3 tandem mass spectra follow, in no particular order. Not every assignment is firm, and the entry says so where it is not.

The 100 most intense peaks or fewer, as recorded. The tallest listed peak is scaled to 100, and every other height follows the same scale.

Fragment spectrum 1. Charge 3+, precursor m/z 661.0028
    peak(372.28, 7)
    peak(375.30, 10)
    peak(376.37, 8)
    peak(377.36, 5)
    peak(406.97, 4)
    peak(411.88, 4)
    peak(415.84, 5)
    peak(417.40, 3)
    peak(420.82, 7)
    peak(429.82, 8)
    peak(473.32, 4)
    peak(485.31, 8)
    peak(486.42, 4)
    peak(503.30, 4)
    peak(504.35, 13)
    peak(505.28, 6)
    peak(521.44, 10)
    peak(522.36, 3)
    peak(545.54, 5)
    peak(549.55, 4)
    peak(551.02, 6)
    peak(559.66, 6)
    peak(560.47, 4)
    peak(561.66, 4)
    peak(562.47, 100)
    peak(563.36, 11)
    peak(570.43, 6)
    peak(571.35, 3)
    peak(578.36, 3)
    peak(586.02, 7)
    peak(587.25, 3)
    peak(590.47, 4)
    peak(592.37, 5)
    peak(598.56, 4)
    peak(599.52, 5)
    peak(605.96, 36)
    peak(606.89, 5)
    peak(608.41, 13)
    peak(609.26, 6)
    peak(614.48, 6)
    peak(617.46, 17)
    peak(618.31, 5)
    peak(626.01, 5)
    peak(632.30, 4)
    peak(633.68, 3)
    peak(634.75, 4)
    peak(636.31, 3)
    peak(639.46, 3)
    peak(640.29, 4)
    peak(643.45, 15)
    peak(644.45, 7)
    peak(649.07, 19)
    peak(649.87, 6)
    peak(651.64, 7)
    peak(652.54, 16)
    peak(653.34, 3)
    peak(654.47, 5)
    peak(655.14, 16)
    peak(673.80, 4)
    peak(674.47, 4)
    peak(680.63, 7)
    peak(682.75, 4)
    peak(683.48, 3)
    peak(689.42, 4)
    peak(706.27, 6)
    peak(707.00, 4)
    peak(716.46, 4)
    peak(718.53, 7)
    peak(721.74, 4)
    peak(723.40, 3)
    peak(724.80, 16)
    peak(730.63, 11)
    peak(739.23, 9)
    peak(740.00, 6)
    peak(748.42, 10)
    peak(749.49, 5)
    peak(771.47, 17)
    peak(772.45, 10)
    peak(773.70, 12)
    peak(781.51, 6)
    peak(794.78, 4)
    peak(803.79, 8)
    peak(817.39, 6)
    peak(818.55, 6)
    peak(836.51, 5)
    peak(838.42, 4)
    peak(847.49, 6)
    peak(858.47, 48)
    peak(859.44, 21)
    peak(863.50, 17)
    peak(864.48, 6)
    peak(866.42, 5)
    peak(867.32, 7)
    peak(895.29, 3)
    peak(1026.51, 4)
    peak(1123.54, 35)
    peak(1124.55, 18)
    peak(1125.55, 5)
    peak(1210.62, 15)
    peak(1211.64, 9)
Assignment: YK[TMT6plex]SYSPYDMLESIR - very strong
Neutral mass: 1979.987 Da
Residues the ladder does not order: Y1-K2, M9-L10, I13-R14
Explained peaks: 375.30 [y3]; 429.82 [b5^2]; 504.35 [y4]; 521.44 [b2]; 522.36 [b2 M+1]; 562.47 [y9^2]; 605.96 [y10^2]; 608.41 [b3]; 609.26 [b3 M+1]; 617.46 [y5 or b8^2]; 655.14 [precursor-H2O^3]; 730.63 [b10-H2O^2 or y12^2]; 739.23 [b10^2]; 748.42 [y6]; 749.49 [y6 M+1]; 771.47 [b4]; 772.45 [b4 M+1]; 847.49 [b12^2]; 858.47 [b5]; 859.44 [b5 M+1]; 863.50 [y7]; 864.48 [y7 M+1]; 1026.51 [y8]; 1123.54 [y9]; 1124.55 [y9 M+1]; 1210.62 [y10]; 1211.64 [y10 M+1]

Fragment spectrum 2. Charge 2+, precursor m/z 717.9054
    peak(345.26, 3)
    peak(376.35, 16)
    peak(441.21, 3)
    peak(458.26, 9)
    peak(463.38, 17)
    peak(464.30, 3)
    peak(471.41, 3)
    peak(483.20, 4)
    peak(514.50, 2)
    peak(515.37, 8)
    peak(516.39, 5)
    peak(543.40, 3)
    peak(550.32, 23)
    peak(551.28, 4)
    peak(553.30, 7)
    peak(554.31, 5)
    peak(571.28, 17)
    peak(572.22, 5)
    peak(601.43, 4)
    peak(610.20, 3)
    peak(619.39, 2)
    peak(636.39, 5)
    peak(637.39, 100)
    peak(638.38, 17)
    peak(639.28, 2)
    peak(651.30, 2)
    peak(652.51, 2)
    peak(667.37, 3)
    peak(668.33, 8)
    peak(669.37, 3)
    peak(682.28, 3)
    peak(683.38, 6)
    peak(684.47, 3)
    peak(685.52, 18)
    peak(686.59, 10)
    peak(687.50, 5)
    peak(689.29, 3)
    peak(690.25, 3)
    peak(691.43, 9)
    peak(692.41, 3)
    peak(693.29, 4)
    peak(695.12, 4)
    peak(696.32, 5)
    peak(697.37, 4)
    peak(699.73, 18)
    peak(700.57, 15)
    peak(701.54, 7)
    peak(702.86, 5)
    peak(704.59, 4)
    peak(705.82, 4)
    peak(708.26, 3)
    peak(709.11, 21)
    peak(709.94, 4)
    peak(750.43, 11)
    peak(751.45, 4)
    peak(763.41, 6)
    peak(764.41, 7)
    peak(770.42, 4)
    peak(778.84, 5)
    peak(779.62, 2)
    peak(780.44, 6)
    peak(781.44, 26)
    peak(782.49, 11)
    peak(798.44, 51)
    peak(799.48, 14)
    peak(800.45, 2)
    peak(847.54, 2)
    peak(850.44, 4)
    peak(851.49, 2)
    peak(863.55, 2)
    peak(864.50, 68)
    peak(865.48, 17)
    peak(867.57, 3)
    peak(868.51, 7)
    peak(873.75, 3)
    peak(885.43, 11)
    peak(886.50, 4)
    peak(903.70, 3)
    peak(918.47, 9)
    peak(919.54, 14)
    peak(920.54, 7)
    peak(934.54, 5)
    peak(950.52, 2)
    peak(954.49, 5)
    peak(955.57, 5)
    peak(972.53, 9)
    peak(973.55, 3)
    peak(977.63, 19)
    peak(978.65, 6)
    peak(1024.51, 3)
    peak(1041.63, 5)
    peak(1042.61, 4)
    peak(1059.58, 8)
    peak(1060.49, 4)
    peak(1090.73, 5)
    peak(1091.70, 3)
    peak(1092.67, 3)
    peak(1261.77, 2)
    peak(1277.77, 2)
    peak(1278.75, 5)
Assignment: TNELINISSSK[TMT6plex] - very strong
Neutral mass: 1433.796 Da
Residues the ladder does not order: T1-E3
Explained peaks: 345.26 [b3]; 376.35 [y1]; 441.21 [b4-NH3]; 458.26 [b4]; 463.38 [y2]; 464.30 [y2 M+1]; 550.32 [y3]; 551.28 [y3 M+1]; 553.30 [b5-H2O]; 571.28 [b5]; 572.22 [b5 M+1]; 619.39 [y4-H2O]; 637.39 [y4]; 638.38 [y4 M+1]; 668.33 [b6-NH3]; 669.37 [b6-NH3 M+1]; 709.11 [precursor-H2O^2]; 750.43 [y5]; 751.45 [y5 M+1]; 780.44 [b7-H2O]; 781.44 [b7-NH3]; 782.49 [b7-NH3 M+1]; 798.44 [b7]; 799.48 [b7 M+1]; 864.50 [y6]; 865.48 [y6 M+1]; 867.57 [b8-H2O]; 868.51 [b8-NH3]; 885.43 [b8]; 886.50 [b8 M+1]; 954.49 [b9-H2O]; 972.53 [b9]; 973.55 [b9 M+1]; 977.63 [y7]; 978.65 [y7 M+1]; 1041.63 [b10-H2O]; 1059.58 [b10]; 1060.49 [b10 M+1]; 1090.73 [y8]; 1091.70 [y8 M+1]

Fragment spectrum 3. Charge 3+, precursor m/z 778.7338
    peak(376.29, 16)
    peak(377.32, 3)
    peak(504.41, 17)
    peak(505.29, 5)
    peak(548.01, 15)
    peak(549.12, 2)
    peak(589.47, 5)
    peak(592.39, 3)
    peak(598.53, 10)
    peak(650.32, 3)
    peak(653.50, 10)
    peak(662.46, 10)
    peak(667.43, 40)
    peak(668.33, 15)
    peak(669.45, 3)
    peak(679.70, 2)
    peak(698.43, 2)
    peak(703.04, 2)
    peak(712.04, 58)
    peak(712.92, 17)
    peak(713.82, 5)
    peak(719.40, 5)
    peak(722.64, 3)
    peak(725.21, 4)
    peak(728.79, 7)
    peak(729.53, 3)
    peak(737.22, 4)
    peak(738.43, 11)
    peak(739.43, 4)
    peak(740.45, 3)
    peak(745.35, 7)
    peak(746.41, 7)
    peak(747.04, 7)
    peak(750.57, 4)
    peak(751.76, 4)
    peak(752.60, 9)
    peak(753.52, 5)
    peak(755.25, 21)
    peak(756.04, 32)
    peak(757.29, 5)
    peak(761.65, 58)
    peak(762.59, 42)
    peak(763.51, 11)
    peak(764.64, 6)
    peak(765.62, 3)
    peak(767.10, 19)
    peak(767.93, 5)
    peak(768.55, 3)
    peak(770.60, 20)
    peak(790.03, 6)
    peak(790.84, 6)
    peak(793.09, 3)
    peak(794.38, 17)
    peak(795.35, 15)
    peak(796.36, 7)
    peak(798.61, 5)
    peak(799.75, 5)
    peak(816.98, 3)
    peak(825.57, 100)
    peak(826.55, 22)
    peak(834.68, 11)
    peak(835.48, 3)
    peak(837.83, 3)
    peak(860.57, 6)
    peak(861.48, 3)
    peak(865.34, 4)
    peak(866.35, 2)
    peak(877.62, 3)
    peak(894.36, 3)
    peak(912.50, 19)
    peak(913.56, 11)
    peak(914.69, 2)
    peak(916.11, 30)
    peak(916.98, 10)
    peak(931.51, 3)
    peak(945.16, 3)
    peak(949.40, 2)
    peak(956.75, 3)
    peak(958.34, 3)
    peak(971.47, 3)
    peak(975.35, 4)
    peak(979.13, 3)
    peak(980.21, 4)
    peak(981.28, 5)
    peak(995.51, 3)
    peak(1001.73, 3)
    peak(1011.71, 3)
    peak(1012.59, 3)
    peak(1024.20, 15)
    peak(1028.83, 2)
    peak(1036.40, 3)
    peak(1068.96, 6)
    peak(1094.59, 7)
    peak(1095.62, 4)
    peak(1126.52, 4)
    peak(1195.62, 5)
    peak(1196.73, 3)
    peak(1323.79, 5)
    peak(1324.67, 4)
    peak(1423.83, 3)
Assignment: unidentified
Neutral mass: 2333.180 Da

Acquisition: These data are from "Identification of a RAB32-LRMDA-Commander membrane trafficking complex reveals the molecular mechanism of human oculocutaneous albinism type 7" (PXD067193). Organism: Homo sapiens. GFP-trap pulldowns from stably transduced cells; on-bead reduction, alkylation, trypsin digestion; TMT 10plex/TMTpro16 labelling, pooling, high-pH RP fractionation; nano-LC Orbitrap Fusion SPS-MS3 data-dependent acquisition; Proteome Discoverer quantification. Sample conditions: material: GFP-trap pulldown from cultured cells; treatment: GFP-trap pull-down; method: TMT 10plex, high-pH fractionated, SPS-MS3, Proteome Discoverer result file. The protease used was trypsin. Fragmentation mode: CID. Expect fragment mass errors of up to 0.5 m/z.